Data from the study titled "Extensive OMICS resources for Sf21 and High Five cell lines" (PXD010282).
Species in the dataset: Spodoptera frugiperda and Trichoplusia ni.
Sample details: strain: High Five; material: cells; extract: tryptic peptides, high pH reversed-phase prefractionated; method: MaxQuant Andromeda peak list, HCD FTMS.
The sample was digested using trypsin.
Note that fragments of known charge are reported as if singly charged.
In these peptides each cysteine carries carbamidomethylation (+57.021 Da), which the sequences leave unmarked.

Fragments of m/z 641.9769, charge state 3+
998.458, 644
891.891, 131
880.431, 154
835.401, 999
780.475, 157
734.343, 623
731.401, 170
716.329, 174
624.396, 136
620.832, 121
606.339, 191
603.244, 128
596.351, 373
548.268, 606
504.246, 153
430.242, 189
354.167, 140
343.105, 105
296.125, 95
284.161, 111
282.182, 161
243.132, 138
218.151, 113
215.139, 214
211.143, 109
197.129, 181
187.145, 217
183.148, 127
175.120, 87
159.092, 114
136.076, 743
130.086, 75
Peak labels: {"130.086": "y1-NH3", "136.076": "Y immonium", "159.092": "W immonium", "183.148": "int(LP-CO)", "211.143": "int(LP)", "215.139": "a2", "218.151": "y2", "243.132": "b2", "354.167": "b3-H2O", "548.268": "y5", "603.244": "b5", "716.329": "b6", "734.343": "y6", "835.401": "y7", "998.458": "y8"}
Best candidate: ELEACLPLYTWTNDAK (99%)
PTMs: only the fixed ones | Formula: C86H130N20O28S | Cleavages seen: 8 of 15 | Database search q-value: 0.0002 | From protein: Atlastin-like isoform X1 (LOC113501762, A0A7E5WDP5) | Measured neutral mass: 1922.909 Da | Residues whose order the peaks leave open: E1-L2, E3-C5, P7-L8, T12-D14, A15-K16